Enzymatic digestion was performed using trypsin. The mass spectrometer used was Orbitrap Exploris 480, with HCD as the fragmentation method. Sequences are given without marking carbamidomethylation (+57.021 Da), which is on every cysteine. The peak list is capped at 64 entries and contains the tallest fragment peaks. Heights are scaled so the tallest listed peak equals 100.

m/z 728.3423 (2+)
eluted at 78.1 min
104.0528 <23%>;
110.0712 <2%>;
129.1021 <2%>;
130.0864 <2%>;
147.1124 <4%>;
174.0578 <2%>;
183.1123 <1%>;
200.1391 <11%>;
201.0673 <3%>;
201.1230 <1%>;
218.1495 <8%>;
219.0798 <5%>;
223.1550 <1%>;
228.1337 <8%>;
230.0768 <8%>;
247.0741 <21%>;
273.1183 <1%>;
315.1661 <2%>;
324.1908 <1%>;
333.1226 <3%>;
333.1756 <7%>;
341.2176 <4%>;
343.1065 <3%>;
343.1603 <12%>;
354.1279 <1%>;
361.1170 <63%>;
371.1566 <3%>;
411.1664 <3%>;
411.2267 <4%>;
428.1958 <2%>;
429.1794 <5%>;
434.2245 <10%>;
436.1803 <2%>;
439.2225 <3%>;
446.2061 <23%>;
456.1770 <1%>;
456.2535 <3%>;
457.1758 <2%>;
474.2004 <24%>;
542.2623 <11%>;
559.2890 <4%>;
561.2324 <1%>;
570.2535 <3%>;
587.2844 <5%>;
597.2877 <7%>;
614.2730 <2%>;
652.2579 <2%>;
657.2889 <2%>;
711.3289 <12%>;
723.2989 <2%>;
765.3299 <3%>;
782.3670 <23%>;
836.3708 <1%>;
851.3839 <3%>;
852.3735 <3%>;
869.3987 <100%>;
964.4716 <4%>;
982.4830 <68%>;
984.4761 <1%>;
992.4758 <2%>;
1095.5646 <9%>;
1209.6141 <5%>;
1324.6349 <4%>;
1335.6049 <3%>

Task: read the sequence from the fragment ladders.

The precursor at m/z 728.3423, charge 2+, has a neutral mass of 1454.670 Da.

y ladder from the C-terminus, baseline water + proton = 19.018:
y1 147.1124: +128.0946 = K
y2 218.1495: +71.0371 = A
y3 333.1756: +115.0261 = D
y4 434.2245: +101.0489 = T
y5 597.2877: +163.0632 = Y
y6 711.3289: +114.0412 = N
y7 782.3670: +71.0381 = A
y8 869.3987: +87.0317 = S
y9 982.4830: +113.0843 = L/I
y10 1095.5646: +113.0816 = L/I
y11 1209.6141: +114.0495 = N
y12 1324.6349: +115.0208 = D
What is left from the last y ion to MH+: 131.04 = M

In the b series, reading runs from the N-terminus and begins at a proton (1.007):
b2 247.0741: +246.0668 = a gap consistent with D + M
b3 361.1170: +114.0429 = N
b4 474.2004: +113.0834 = L/I
b5 587.2844: +113.0840 = L/I

The assignment is MDNLLSANYTDAK, and calculation gives its mass as 1454.671 Da. The mass differences alone cannot distinguish L from I.

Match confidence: 0.99
Peak labels:
869.3987,y8
982.4830,y9
361.1170,b3
474.2004,b4
446.2061,a4
782.3670,y7
104.0528,imm M
247.0741,b2
711.3289,y6
343.1603,internal DNL
200.1391,y2-H2O
434.2245,y4
1095.5646,y10
218.1495,y2
228.1337,internal NL
230.0768,internal DN
333.1756,y3
597.2877,y5
219.0798,a2
1209.6141,y11
587.2844,b5
1324.6349,y12
147.1124,y1
559.2890,a5
341.2176,internal NLL
964.4716,y9-H2O
851.3839,y8-H2O
570.2535,b5-NH3
852.3735,y8-NH3
343.1065,b3-H2O
333.1226,a3
129.1021,y1-H2O
457.1758,b4-NH3
315.1661,y3-H2O
436.1803,internal SANY
130.0864,y1-NH3
657.2889,b6-NH3
273.1183,internal SAN
201.1230,y2-NH3